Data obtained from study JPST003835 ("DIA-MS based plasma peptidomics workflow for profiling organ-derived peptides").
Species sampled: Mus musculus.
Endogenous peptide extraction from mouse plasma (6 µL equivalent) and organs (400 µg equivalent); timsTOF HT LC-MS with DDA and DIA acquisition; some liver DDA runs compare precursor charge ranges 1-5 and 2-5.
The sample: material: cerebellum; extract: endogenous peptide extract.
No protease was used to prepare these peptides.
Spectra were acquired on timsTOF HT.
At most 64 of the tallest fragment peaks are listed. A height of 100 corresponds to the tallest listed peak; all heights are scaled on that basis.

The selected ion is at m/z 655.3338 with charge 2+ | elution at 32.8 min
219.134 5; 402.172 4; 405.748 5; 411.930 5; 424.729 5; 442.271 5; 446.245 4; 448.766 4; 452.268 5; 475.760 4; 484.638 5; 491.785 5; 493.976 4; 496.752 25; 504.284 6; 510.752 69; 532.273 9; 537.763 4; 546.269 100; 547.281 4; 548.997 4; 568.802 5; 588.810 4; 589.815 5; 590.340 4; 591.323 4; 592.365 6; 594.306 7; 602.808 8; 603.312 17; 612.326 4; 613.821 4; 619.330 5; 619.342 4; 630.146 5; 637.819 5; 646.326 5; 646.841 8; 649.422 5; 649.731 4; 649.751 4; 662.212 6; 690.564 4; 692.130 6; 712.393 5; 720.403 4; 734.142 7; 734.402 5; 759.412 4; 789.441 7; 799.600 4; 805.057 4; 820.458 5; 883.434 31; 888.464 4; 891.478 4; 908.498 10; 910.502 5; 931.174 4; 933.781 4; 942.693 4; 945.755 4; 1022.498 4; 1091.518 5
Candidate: (ac)-MEVPRLDHALS
Confidence: confident
Mods: acetylation on the N-terminus | Calculated mass: 1308.6496 Da | Mass error: +2.6 ppm | Backbone bonds with an ion: 7 of 10 | Protein: Phytanoyl-CoA hydroxylase-interacting protein-like (Phyhipl, Q8BGT8) | Protein's organism: Mus musculus | Precursor neutral mass: 1308.653 Da
Ion assignments:
219.134	y2
402.172	b3
446.245	y8-NH3²⁺
504.284	y9²⁺
510.752	b8²⁺
537.763	b9-NH3²⁺
546.269	b9²⁺
568.802	y10²⁺
594.306	b10-NH3²⁺
602.808	b10²⁺
619.330	PRLDH internal
646.326	prec-H2O²⁺
883.434	b7
891.478	y8-NH3
908.498	y8
1091.518	b9